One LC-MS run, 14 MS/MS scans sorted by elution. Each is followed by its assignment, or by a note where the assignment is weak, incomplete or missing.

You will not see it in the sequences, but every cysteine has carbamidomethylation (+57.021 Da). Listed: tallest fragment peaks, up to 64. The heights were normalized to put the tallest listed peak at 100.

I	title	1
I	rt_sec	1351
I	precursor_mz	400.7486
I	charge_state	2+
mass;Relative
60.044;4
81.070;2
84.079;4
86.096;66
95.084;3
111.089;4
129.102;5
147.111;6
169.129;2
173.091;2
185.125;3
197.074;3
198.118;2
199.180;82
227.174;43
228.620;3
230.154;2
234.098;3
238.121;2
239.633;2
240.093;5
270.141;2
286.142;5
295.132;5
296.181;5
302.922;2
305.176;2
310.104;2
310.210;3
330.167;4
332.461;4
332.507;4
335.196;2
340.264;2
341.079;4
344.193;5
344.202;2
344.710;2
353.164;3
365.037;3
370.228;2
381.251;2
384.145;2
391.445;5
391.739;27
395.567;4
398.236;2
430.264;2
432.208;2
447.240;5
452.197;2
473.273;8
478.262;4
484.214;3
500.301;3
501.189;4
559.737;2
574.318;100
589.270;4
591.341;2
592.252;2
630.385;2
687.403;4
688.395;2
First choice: LITAPSAK
Posterior probability: 0.40
Assigned peaks: 60.044 imm(S), 86.096 imm(L/I), 129.102 y1-18, 147.111 y1, 173.091 internal-TA, 199.180 a2, 227.174 b2, 270.141 internal-TAP, 305.176 y3, 310.210 b3-18, 335.196 y7-18^2, 344.202 y7^2, 381.251 b4-18, 391.739 prec-18^2, 473.273 y5, 574.318 y6, 687.403 y7

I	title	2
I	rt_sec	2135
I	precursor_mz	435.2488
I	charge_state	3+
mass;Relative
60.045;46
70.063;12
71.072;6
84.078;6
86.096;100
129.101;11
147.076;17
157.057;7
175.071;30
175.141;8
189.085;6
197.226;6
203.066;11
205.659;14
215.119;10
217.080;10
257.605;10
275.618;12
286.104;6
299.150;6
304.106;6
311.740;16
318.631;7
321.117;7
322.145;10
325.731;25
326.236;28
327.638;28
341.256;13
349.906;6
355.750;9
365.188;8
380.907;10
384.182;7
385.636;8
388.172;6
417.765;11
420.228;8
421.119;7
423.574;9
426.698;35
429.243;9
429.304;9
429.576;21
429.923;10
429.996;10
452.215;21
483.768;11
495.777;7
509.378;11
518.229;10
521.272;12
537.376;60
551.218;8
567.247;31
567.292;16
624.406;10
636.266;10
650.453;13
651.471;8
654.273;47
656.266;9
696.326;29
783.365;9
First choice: unknown

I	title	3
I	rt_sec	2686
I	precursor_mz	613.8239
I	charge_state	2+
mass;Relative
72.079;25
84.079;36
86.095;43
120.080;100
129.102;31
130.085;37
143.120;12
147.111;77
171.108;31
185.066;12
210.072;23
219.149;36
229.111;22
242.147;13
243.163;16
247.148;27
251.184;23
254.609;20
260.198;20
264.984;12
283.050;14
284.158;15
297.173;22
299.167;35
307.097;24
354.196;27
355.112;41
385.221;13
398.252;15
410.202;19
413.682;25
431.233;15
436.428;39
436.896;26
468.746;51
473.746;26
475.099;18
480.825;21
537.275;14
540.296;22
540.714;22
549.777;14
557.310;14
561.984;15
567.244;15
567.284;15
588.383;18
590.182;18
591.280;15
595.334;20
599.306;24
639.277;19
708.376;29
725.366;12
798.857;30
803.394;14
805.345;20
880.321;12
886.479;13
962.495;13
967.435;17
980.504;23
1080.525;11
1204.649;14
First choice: no reliable match

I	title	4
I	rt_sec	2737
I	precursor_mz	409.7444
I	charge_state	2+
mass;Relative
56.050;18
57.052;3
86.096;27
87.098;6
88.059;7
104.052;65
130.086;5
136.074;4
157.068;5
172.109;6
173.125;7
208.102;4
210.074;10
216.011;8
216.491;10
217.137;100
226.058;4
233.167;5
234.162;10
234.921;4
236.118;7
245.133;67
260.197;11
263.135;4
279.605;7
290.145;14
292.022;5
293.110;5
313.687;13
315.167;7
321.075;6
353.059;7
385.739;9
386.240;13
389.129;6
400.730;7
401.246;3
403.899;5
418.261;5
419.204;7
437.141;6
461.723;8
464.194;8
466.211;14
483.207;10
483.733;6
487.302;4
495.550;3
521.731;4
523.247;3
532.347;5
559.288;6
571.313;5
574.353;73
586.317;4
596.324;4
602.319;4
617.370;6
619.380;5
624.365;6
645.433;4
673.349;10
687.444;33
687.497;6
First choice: not identified

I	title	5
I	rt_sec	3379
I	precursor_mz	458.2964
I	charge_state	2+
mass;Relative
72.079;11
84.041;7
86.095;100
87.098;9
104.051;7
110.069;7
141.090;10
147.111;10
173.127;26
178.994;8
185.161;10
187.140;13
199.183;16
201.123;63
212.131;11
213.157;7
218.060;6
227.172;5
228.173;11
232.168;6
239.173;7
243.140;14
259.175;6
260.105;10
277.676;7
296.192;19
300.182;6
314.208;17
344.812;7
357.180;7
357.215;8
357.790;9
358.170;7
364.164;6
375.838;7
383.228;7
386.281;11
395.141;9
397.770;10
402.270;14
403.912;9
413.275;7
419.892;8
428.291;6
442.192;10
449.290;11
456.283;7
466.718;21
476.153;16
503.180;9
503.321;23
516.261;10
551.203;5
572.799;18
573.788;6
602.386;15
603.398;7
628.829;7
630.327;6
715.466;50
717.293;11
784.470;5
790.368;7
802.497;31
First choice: not identified

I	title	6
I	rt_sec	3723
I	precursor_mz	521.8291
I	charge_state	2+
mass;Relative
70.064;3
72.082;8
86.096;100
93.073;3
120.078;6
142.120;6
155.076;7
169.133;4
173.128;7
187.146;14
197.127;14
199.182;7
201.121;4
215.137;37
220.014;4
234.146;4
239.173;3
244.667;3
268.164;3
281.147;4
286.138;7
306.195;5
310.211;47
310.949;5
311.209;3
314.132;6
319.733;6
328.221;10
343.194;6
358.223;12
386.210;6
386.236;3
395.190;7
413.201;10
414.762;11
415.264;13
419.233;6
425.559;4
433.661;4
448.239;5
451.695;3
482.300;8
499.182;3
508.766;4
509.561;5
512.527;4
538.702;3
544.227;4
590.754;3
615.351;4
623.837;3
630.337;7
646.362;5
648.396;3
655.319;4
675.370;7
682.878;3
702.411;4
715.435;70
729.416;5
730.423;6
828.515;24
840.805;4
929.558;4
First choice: ITIPSALISK
Posterior probability: 0.35
Assigned peaks: 70.064 imm(P), 86.096 imm(L/I), 173.128 internal-IS-28, 187.146 a2, 197.127 b2-18, 201.121 internal-IS, 215.137 b2, 234.146 y2, 310.211 b3-18, 328.221 b3, 358.223 y7^2, 414.762 y8^2, 715.435 y7, 828.515 y8, 929.558 y9

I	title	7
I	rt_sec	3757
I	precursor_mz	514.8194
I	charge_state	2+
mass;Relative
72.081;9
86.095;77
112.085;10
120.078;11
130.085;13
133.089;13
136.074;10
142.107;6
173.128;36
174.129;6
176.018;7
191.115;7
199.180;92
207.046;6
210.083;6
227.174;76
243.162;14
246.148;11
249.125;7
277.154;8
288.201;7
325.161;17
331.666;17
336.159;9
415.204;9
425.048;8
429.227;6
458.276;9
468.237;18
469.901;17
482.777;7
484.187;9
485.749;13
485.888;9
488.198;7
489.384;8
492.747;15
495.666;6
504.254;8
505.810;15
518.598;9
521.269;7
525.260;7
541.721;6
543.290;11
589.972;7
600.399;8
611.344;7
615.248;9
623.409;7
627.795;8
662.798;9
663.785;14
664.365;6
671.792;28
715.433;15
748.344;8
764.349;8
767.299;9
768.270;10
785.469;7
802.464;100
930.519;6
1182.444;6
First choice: LISDIGAVLK
Posterior probability: 0.35
Assigned peaks: 72.081 imm(V), 86.095 imm(L/I), 130.085 y1-17, 199.180 a2, 227.174 b2, 429.227 b4, 458.276 y9^2, 505.810 prec-18^2, 600.399 y6, 715.433 y7, 802.464 y8

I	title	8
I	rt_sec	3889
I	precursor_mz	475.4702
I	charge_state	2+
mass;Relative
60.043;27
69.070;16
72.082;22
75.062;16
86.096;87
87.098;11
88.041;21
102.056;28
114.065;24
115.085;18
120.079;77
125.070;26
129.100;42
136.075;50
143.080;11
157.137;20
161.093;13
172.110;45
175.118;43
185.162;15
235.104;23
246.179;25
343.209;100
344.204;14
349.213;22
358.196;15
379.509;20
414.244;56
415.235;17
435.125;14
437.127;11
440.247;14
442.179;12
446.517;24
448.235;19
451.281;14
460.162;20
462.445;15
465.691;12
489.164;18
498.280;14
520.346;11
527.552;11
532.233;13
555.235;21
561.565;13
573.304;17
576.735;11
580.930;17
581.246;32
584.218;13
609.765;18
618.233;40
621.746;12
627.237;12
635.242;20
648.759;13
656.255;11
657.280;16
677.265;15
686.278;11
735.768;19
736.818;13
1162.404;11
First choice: unknown

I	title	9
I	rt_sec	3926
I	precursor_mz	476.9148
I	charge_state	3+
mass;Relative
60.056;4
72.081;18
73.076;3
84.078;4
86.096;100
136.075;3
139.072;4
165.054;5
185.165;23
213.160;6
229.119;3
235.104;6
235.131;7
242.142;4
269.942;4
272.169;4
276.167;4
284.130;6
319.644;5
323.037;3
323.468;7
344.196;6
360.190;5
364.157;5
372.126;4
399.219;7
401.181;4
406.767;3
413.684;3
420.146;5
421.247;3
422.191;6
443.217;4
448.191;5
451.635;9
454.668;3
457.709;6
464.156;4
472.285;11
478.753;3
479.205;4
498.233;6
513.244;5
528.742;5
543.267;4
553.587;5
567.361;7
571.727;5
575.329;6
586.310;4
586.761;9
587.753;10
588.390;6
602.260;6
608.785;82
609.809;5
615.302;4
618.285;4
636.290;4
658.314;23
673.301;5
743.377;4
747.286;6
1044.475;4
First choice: no confident match

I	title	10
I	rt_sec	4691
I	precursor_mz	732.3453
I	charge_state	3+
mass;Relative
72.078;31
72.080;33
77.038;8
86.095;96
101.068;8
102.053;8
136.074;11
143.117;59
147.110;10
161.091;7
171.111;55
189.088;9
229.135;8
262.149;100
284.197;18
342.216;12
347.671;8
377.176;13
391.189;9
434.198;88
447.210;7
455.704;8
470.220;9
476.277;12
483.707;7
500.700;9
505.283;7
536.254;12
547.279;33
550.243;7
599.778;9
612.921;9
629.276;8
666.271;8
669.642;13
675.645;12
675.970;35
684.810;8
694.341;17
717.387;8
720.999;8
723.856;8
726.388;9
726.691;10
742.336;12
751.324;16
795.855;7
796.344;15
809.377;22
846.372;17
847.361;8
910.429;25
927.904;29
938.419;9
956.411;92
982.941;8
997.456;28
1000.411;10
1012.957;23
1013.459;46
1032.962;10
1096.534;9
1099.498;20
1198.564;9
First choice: unassigned

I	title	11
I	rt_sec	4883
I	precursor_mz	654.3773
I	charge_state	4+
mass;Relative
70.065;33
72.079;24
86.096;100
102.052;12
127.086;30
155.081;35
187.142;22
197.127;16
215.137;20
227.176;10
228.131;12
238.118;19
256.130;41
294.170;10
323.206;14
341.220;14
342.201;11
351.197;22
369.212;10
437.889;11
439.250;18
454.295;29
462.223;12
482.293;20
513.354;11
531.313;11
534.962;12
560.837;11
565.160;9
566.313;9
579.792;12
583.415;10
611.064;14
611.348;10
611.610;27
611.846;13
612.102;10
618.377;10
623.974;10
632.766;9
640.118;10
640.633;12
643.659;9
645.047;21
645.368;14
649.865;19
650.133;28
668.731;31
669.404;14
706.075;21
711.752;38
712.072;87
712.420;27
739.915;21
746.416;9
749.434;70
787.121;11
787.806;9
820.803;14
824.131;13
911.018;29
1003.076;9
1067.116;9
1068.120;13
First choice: unknown

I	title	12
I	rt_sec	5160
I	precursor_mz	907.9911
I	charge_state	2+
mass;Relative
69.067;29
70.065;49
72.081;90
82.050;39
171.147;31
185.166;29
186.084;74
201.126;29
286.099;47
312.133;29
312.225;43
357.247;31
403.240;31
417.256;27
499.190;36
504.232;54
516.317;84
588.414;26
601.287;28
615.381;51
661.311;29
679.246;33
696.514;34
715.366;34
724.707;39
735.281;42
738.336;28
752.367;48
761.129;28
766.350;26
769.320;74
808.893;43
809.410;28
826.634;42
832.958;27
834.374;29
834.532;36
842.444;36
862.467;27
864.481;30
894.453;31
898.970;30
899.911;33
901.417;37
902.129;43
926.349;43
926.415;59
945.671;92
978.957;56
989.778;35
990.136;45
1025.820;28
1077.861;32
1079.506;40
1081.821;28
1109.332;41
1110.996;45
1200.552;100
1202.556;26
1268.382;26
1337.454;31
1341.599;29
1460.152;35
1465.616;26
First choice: no confident match

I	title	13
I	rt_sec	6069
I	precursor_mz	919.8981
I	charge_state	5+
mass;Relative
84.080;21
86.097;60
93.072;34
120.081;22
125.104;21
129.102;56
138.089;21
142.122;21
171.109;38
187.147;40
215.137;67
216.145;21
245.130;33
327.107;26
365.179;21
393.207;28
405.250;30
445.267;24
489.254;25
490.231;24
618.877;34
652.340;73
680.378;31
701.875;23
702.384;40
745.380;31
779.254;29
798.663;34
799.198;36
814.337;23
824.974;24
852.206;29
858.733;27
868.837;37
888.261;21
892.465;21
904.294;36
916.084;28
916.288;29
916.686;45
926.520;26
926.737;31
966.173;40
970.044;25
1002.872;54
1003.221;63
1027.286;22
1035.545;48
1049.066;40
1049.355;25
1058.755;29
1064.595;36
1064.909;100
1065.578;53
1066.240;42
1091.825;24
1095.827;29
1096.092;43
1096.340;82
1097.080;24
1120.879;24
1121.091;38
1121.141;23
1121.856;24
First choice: unassigned

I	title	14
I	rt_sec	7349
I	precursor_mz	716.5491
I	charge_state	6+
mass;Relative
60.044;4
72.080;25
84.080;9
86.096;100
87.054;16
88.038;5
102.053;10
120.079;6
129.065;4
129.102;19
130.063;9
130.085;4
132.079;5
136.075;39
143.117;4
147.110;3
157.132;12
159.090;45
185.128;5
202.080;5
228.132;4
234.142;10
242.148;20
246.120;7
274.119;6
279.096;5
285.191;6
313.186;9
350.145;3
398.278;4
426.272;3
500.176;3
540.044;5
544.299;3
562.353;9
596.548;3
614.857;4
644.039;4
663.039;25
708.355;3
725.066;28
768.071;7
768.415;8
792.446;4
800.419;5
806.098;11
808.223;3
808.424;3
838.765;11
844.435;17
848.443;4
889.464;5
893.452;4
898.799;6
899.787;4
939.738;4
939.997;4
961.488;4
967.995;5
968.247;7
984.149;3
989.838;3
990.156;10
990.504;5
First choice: no reliable match

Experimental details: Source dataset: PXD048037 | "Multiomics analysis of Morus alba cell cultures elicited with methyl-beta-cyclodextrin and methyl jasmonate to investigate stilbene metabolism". Species of origin: Morus alba. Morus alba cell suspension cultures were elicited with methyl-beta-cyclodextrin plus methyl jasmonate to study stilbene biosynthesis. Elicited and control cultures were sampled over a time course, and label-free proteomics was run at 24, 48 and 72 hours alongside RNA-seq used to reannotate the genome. Conditions of this sample: material: suspension culture cells; extract: total protein, phenol extraction, tryptic digest; treatment: control (unelicited); time: 24 h. Digestion protease: trypsin. Instrument = 6550 iFunnel Q-TOF LC/MS; fragmentation = CID.